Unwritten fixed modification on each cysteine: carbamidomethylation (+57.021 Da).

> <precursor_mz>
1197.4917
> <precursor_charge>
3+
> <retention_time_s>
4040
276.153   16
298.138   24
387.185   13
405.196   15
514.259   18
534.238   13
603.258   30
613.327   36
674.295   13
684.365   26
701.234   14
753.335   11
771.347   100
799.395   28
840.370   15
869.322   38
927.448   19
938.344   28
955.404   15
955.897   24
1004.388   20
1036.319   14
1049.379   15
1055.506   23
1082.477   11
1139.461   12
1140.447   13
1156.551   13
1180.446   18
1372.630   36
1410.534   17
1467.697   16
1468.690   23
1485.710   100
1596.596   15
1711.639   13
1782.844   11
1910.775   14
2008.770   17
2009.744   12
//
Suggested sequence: GKQAEVADQQTTDLPAENGETENQS(+79.97)PAS(+79.97)EEEK
Estimated confidence: 0.99
Chemical formula: C138H222N40O68P2; Theoretical neutral mass: 3589.4618 Da; Matched intensity: 81%; Protein match: High-mobility group nucleosome binding domain 1 (Hmgn1, Q5U1W8); Location: 60-91; Taxon: Rattus norvegicus; Order not shown by the fragments: G1-E5, T12-D13, P15-E17, N18-Q24, P26-A27, E31-K32
Ion assignments:
276.153 → y2+
298.138 → int(PAE)
387.185 → y3-H2O+
405.196 → y3+
514.259 → b5+
534.238 → y4+
603.258 → y5-H3PO4+
613.327 → b6+
674.295 → y6-H3PO4+
684.365 → b7+
701.234 → y5+
771.347 → y7-H3PO4+
799.395 → b8+
869.322 → y7+
927.448 → b9+
938.344 → y8-H3PO4+
1004.388 → y18-H3PO4++
1036.319 → y8+
1055.506 → b10+
1156.551 → b11+
1180.446 → y10-H3PO4+
1372.630 → b13+
1410.534 → y12-H3PO4+
1467.697 → b14-H2O+
1468.690 → b14-NH3+
1485.710 → b14+
1596.596 → y14-H3PO4+
1782.844 → b17+

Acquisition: The study covers Macaca mulatta and Rattus norvegicus. Digested with trypsin. Run on Q Exactive.